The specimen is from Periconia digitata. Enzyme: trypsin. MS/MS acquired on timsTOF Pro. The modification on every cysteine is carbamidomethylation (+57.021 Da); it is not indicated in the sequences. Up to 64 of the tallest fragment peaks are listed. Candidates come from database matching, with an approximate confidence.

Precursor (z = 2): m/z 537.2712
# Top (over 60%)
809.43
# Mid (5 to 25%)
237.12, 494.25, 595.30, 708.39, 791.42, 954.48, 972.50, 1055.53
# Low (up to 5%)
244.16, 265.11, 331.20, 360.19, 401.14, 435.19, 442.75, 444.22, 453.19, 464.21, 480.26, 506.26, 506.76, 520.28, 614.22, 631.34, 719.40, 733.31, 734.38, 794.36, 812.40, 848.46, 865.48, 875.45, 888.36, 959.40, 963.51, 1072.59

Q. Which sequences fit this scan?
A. TYTITYSPK, probability 99%

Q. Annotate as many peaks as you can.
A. a2 237.12; y2 244.16; b2 265.11; y3 331.20; y4 494.25; y5 595.30; y6 708.39; y7-18 791.42; y7 809.43; y8-18 954.48; y8 972.50

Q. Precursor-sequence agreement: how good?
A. By calculation the m/z is 537.2793, which means an error of -15.1 ppm.

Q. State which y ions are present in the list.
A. y2, y3, y4, y5, y6, y7 and y8.